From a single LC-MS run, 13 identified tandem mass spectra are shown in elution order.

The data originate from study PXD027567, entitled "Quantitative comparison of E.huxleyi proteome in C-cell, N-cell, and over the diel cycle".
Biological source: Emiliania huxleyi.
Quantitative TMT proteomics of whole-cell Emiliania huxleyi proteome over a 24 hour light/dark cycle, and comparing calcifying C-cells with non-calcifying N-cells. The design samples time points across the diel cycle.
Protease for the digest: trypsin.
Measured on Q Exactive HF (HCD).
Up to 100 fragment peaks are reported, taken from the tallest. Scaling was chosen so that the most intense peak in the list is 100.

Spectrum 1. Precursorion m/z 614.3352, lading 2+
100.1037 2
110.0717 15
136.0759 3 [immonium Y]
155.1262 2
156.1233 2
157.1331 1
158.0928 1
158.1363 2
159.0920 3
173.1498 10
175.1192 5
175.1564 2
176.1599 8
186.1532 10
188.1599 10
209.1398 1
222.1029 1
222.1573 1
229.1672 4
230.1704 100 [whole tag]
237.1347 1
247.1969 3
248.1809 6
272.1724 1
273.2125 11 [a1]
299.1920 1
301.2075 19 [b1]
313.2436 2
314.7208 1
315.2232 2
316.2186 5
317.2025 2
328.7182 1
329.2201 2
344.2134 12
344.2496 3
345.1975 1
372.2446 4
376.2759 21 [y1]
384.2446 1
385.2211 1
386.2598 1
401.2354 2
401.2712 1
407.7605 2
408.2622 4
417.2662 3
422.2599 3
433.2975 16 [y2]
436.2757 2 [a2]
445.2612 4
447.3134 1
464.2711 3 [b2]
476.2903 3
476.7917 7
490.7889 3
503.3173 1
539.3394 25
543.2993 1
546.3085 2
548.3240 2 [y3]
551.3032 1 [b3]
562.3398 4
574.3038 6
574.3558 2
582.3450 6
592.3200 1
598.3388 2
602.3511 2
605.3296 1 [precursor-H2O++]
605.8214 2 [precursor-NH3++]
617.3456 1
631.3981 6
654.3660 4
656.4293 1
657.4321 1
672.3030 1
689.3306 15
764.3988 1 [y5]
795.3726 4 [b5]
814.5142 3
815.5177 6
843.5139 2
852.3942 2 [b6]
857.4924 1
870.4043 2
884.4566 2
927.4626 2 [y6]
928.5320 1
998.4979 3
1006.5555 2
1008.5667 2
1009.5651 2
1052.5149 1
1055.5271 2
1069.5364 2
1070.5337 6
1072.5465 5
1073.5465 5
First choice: [+229.1629]-AYSEDGK[+229.1629] - 98%
Bond coverage: 6 of 6
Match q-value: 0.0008
Measured neutral mass: 1226.656 Da
Stretches of unproven order: none

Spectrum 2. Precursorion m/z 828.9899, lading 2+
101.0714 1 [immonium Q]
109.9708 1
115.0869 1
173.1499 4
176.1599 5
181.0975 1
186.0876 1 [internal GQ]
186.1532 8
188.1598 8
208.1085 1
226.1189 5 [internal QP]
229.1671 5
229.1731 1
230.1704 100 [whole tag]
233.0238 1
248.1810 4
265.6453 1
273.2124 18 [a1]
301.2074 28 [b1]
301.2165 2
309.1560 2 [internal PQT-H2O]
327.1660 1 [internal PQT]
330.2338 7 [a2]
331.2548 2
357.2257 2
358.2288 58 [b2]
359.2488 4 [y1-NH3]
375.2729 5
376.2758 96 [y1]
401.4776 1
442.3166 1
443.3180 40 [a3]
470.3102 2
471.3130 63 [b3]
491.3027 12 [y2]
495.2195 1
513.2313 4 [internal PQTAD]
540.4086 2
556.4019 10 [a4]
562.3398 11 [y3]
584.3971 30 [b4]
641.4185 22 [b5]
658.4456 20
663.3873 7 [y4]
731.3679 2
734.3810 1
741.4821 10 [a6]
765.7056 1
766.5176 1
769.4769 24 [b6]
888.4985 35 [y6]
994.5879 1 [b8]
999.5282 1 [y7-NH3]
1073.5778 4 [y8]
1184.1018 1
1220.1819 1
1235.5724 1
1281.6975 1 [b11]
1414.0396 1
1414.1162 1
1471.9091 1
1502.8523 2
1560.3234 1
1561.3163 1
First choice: [+229.1629]-AGLLGQPQTADK[+229.1629] - 99%
Bond coverage: 10 of 11
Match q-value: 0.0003
Measured neutral mass: 1655.965 Da
Stretches of unproven order: P7-Q8

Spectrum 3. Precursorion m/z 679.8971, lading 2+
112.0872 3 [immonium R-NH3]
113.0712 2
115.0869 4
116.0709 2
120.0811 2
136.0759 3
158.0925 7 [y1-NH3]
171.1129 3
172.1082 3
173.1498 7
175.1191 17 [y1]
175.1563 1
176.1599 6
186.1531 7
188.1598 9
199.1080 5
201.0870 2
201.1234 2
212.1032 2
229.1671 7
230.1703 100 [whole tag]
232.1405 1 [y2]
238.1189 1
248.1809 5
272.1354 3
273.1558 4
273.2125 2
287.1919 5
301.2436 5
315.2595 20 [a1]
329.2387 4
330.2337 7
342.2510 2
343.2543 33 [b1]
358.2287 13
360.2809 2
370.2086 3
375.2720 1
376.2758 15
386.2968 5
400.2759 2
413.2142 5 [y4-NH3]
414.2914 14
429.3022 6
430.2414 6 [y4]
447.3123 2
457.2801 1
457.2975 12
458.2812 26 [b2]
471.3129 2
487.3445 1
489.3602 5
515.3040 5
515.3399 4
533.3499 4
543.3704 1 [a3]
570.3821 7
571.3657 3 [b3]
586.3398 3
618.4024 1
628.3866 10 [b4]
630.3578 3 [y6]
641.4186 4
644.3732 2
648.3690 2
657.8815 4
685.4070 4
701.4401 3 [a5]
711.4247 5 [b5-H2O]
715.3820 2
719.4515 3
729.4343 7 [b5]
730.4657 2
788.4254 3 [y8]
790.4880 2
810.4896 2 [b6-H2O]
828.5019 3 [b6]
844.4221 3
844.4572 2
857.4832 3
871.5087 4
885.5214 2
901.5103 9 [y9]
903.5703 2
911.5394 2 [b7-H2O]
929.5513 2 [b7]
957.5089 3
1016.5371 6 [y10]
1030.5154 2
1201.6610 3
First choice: [+229.1629]-LDLGTVTPTGR - 99%
Bond coverage: 9 of 10
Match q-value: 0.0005
Measured neutral mass: 1357.780 Da
Stretches of unproven order: P8-T9

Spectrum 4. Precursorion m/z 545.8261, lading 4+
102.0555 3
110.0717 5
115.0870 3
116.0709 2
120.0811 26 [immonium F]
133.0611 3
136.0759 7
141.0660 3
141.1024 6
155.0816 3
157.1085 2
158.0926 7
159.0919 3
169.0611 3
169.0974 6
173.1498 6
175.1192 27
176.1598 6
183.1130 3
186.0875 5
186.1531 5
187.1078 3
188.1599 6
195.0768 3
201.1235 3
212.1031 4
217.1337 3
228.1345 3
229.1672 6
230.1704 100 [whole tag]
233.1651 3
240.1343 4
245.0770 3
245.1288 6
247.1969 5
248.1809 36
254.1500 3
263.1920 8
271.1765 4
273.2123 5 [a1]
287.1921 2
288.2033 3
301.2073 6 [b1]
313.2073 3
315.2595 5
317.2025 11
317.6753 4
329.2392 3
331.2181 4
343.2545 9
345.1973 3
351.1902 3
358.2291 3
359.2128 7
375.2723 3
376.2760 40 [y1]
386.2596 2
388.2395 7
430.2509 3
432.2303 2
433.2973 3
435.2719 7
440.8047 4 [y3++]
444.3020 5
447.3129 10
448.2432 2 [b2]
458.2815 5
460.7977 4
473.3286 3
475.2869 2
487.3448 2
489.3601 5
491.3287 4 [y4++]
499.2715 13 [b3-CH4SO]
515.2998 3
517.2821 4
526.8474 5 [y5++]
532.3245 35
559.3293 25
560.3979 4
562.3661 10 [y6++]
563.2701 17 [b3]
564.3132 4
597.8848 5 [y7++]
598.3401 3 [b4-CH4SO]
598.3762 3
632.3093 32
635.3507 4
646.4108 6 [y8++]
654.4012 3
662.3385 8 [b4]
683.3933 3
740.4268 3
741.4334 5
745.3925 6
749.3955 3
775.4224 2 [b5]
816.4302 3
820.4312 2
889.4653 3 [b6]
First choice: [+229.1629]-AM[+15.9949]DVLNPAAATFK[+229.1629]K[+229.1629] - 99%
Bond coverage: 12 of 13
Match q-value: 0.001
Measured neutral mass: 2179.275 Da
Stretches of unproven order: F12-K13

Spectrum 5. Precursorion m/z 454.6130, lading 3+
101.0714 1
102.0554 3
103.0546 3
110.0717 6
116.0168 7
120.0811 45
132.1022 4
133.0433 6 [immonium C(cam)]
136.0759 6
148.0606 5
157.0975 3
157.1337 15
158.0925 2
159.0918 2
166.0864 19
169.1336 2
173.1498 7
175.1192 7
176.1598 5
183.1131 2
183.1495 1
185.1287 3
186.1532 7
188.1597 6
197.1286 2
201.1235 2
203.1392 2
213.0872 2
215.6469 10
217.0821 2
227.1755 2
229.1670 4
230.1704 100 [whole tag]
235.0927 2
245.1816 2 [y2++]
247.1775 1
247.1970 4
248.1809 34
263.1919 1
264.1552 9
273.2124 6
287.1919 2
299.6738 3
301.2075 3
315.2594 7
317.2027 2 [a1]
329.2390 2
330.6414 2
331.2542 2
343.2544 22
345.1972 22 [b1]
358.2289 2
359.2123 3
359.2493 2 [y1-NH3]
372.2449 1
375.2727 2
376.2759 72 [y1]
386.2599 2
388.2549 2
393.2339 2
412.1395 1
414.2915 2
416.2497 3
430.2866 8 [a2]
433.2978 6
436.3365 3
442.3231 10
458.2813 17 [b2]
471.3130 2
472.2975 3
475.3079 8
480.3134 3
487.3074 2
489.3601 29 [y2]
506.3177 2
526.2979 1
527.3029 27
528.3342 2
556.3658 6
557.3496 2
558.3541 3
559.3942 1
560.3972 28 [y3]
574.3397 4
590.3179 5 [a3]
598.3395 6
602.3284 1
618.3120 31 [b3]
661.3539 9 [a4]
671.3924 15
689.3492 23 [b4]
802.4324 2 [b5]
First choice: [+229.1629]-DIC[+57.0215]AIALK[+229.1629] - 99%
Bond coverage: 7 of 7
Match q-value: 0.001
Measured neutral mass: 1360.817 Da
Stretches of unproven order: none

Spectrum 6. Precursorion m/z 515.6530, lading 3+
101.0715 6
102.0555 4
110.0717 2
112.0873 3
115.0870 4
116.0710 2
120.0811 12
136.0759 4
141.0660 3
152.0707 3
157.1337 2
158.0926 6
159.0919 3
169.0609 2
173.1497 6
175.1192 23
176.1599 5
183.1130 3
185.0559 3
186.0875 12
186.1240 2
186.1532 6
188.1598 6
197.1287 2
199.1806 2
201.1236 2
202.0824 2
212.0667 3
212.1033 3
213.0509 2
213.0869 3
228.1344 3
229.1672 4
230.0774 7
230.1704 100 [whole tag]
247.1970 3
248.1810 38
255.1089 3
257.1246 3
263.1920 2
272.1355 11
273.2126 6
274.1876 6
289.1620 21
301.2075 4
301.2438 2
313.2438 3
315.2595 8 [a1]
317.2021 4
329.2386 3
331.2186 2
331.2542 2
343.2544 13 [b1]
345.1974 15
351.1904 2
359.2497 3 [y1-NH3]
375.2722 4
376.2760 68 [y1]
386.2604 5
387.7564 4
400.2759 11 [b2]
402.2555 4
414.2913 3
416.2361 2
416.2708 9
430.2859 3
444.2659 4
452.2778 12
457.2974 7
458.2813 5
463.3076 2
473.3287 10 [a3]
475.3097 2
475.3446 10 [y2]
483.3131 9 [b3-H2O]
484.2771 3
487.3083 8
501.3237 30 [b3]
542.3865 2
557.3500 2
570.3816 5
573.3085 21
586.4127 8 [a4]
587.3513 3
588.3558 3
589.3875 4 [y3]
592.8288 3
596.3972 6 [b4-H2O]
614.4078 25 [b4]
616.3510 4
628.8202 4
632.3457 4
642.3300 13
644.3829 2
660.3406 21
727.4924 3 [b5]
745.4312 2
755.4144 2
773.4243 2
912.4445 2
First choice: [+229.1629]-IGTLLNDNVK[+229.1629] - 99%
Bond coverage: 8 of 9
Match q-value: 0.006
Measured neutral mass: 1543.937 Da
Stretches of unproven order: N6-D7

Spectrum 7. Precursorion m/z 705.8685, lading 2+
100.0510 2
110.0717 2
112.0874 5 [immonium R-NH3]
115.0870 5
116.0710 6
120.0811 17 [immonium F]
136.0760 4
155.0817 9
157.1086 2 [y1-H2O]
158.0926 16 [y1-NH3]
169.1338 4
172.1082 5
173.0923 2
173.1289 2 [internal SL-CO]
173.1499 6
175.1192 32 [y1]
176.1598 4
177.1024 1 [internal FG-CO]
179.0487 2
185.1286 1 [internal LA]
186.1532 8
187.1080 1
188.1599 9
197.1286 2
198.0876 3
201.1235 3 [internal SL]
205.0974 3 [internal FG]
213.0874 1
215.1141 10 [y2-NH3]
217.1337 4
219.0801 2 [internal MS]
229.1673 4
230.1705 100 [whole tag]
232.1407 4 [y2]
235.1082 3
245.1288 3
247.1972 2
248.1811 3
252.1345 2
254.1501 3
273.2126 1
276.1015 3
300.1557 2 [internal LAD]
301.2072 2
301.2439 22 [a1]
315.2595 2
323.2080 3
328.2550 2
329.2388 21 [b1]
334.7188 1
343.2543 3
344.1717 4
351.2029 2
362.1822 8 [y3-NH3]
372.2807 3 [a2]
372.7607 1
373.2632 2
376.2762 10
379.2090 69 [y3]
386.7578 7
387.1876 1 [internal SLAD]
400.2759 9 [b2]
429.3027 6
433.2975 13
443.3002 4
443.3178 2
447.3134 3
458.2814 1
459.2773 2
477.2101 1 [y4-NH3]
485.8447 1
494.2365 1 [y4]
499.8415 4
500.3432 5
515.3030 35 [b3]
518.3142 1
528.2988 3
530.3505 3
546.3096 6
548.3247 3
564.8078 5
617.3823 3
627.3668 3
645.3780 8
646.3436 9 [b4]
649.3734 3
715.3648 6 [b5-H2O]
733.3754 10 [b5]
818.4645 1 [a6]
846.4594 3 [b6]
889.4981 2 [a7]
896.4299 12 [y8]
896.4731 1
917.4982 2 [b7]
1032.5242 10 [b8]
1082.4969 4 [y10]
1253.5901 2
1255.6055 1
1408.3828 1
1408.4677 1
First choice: [+229.1629]-VADMSLADFGR - 99%
Bond coverage: 10 of 10
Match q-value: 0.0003
Measured neutral mass: 1409.722 Da
Stretches of unproven order: none

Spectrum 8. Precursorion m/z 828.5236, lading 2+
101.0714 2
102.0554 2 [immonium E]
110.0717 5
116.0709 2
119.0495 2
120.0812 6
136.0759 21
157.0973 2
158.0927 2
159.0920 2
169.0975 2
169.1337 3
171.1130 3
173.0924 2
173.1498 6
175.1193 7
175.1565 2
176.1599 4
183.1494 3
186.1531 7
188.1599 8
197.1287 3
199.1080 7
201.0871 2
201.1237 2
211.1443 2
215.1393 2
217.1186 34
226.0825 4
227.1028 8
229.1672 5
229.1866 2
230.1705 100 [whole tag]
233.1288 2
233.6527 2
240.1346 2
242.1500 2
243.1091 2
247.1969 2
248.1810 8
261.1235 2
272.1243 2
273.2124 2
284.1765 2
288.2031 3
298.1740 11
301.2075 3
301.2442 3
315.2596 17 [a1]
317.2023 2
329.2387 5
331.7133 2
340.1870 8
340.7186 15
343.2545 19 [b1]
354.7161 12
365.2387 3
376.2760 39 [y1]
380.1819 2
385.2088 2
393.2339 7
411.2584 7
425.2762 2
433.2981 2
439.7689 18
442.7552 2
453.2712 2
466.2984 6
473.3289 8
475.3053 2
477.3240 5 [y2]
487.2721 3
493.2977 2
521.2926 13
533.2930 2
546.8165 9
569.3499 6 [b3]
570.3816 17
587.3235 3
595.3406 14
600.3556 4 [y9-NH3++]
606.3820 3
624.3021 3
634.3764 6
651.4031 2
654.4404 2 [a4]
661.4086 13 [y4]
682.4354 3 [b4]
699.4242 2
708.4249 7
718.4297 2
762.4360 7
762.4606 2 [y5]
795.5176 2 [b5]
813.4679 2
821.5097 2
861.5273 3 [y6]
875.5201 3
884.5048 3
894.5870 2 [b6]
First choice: [+229.1629]-LPELLVTPSTK[+229.1629] - 99%
Bond coverage: 8 of 10
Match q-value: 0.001
Measured neutral mass: 1655.033 Da
Stretches of unproven order: P2-E3, P8-S9

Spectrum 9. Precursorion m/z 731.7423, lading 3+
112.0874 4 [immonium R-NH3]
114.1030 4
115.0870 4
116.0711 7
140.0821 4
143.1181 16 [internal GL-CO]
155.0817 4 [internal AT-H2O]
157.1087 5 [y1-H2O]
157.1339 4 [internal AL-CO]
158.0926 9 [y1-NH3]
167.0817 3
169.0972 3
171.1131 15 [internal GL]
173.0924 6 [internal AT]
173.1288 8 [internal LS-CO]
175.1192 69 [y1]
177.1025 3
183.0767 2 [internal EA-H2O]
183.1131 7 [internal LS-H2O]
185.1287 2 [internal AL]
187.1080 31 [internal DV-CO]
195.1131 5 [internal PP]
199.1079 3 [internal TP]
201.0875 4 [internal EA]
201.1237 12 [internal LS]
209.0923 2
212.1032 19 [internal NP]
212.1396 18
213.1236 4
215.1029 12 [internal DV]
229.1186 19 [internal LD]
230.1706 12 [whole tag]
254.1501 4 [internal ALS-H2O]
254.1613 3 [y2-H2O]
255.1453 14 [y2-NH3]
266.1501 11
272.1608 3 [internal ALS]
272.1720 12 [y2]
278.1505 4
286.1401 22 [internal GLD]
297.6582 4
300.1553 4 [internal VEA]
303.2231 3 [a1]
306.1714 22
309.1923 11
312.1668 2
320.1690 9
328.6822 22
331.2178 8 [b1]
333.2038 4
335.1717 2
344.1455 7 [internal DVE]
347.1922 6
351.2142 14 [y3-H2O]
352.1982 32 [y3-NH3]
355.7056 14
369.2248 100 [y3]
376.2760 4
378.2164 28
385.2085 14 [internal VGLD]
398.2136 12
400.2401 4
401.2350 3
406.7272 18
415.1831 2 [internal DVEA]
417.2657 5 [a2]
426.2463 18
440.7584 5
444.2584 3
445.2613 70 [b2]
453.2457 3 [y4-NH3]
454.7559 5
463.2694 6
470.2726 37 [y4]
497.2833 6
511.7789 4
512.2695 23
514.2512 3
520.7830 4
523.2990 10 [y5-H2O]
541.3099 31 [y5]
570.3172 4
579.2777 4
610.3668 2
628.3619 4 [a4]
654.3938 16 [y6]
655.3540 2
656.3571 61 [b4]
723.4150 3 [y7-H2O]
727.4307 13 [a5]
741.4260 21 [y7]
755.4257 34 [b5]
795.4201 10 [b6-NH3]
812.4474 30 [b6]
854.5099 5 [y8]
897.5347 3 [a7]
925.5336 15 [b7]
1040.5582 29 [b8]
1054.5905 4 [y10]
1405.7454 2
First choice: [+229.1629]-TNPNVGLDVEALSLATPPR - 99%
Bond coverage: 16 of 18
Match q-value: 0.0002
Measured neutral mass: 2192.205 Da
Stretches of unproven order: P3-N4, E10-A11

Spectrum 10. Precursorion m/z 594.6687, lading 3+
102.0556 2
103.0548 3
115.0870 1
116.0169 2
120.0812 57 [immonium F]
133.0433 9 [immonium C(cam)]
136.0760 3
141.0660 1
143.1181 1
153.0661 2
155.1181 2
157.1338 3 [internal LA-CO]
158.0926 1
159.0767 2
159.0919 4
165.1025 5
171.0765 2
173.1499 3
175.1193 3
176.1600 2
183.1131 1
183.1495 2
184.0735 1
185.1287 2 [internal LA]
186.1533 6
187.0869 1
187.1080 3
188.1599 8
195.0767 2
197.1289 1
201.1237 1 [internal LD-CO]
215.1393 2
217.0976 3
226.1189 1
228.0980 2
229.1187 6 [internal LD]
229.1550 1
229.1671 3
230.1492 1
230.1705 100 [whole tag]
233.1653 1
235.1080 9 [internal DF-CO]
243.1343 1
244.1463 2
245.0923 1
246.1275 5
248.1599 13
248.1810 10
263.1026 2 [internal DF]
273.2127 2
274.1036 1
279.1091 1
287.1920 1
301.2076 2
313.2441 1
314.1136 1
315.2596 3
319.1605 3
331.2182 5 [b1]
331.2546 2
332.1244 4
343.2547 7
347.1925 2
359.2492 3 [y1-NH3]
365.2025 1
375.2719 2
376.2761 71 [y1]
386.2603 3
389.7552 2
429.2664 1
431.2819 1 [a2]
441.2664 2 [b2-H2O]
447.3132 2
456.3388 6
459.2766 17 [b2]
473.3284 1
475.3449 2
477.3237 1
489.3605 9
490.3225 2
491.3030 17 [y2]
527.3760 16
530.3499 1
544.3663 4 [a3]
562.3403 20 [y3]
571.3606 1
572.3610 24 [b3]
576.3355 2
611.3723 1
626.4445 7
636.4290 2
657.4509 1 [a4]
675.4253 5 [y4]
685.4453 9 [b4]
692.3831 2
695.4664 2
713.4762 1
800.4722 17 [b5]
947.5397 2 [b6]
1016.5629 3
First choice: [+229.1629]-TQLLDFC[+57.0215]LADK[+229.1629] - 99%
Bond coverage: 10 of 10
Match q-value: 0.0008
Measured neutral mass: 1780.984 Da
Stretches of unproven order: none
Likely interfering peptide: [+229.1629]-ILAVSTGSADFLK[+229.1629] [z=3] - b2 456.3388, y2 489.3605, b3 527.3760, b4 626.4445, y3 636.4290, b5 713.4762

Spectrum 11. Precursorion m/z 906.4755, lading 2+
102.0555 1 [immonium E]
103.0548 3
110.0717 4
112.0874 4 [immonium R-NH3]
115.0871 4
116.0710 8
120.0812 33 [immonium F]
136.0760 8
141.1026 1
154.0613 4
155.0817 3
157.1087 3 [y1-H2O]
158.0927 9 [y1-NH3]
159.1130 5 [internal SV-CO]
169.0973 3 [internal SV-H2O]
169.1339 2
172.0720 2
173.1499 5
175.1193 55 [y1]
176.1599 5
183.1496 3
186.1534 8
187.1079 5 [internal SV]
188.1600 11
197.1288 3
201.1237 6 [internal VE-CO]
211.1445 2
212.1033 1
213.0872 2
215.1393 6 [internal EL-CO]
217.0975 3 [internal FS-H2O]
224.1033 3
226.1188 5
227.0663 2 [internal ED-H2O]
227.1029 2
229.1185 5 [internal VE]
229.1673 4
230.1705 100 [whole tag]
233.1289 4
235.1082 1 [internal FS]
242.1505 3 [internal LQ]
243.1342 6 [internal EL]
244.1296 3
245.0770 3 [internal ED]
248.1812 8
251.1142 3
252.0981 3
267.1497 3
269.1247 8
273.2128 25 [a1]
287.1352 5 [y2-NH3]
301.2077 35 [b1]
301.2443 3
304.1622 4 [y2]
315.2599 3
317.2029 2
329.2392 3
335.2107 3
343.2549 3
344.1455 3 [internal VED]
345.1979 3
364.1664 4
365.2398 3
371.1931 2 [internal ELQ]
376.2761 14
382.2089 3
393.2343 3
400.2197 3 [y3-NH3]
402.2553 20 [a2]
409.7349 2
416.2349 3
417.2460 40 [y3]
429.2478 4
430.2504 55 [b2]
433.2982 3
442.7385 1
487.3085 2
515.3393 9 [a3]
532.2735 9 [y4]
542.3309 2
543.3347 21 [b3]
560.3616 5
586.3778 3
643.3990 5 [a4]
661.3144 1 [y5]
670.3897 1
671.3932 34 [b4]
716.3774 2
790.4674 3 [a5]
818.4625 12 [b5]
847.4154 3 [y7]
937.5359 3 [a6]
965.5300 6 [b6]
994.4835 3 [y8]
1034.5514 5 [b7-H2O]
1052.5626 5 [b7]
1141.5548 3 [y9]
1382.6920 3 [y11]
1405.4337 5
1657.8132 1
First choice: [+229.1629]-AELQFFSVEDIER - 99%
Bond coverage: 12 of 12
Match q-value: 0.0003
Measured neutral mass: 1810.936 Da
Stretches of unproven order: none

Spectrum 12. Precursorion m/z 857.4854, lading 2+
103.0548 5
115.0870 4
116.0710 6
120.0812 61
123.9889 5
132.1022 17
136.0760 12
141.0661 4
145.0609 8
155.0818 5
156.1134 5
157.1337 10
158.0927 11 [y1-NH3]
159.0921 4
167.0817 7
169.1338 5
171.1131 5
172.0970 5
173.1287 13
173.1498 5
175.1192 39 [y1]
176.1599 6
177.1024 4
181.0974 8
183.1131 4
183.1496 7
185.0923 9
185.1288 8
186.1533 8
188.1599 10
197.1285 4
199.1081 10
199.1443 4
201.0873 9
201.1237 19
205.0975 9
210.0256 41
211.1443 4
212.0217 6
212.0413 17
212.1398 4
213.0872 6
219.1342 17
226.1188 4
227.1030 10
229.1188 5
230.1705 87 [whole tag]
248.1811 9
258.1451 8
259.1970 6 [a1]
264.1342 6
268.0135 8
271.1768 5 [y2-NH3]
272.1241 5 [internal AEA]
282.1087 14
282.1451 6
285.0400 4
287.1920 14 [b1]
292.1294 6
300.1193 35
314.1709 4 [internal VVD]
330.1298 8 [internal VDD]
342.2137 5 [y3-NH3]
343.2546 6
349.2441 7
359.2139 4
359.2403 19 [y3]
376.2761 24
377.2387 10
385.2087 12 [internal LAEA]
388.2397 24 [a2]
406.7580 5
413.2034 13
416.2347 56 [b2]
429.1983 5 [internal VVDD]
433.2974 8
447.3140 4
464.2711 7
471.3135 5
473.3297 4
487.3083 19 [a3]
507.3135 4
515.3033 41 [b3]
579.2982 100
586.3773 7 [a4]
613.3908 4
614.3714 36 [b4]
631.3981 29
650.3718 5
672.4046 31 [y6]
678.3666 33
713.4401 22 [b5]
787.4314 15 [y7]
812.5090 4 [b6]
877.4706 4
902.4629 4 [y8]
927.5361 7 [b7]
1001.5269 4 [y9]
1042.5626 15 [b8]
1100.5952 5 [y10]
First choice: [+229.1629]-GEVVVVDDLAEALR - 99%
Bond coverage: 10 of 13
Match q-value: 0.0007
Measured neutral mass: 1712.956 Da
Stretches of unproven order: L9-E11, A12-L13

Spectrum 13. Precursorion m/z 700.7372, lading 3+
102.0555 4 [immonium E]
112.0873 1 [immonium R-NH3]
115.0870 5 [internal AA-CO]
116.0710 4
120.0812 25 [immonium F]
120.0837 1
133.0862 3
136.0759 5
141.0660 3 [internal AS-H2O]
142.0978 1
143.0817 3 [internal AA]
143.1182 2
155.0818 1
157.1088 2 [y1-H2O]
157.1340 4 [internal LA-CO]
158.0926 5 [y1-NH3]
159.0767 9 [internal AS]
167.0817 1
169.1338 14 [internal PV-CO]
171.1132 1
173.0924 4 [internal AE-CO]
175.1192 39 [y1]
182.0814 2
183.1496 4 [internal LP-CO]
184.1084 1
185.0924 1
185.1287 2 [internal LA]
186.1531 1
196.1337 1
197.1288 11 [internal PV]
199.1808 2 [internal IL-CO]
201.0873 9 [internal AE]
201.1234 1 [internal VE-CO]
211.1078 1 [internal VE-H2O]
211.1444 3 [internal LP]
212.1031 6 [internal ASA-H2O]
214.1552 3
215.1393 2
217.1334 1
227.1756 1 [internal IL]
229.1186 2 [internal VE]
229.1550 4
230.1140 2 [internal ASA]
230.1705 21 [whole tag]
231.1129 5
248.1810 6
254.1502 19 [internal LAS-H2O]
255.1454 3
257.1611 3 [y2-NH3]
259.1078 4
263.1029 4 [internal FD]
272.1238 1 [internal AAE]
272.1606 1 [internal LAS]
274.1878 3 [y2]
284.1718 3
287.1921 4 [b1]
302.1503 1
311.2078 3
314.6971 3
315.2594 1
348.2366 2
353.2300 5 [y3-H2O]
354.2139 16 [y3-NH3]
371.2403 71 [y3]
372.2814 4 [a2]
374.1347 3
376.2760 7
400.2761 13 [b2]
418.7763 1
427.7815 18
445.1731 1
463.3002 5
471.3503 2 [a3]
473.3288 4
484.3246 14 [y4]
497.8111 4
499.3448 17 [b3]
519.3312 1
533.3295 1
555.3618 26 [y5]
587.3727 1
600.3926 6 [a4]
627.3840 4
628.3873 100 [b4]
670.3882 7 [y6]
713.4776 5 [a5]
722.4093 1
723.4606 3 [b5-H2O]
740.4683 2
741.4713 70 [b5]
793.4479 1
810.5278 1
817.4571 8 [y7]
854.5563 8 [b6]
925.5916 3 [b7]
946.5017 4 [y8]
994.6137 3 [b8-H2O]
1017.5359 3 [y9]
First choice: [+229.1629]-GLVEILASAAEFDALPVR - 99%
Bond coverage: 16 of 17
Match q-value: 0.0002
Measured neutral mass: 2099.190 Da
Stretches of unproven order: S8-A9